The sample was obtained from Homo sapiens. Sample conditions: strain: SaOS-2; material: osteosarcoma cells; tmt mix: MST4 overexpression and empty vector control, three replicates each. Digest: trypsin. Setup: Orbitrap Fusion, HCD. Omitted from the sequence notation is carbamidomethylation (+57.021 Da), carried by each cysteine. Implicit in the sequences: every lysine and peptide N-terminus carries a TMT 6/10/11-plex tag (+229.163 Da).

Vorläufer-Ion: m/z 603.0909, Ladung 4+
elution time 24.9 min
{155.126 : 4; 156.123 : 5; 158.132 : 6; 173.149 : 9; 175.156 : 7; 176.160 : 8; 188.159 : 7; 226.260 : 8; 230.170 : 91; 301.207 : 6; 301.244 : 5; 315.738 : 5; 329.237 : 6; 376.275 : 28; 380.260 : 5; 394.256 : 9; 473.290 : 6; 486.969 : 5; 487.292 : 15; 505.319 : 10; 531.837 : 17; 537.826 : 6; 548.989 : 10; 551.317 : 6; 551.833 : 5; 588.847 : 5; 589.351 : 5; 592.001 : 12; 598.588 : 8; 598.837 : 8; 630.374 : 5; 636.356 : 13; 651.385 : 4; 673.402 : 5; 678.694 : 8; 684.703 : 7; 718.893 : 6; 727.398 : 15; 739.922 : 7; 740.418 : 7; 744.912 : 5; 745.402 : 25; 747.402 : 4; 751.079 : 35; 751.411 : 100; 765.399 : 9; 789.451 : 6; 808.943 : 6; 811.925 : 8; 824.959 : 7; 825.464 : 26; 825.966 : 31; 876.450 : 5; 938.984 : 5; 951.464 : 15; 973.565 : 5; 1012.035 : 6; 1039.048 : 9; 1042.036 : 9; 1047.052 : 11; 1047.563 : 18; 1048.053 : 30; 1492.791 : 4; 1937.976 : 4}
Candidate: AKEGEQKGEEMEK
Estimated confidence: confident
PTMs: only the fixed ones
Chemical formula: C92[13C]16H181N21[15N]4O33S
Calculated mass: 2408.3393 Da
Source protein: Sodium-dependent phosphate transporter 1 (SLC20A1, Q8WUM9)
Position in protein: 435-447
Species: Homo sapiens
Annotation: 376.275 (y1) | 505.319 (y2) | 636.356 (y3) | 765.399 (y4) | 951.464 (y6) | 718.893 (y8(2+)) | 811.925 (y10(2+)) | 876.450 (y11(2+)) | 301.207 (b1) | 394.256 (b3(2+)) | 973.565 (b5) | 487.292 (b5(2+)) | 551.317 (b6(2+)) | 486.969 (b7(3+)) | 548.989 (b9(3+)) | 592.001 (b10(3+)) | 678.694 (b12(3+)) | 598.588 (precursor-H2O(4+)) | 598.837 (precursor-NH3(4+)) | 230.170 (cleaved tag)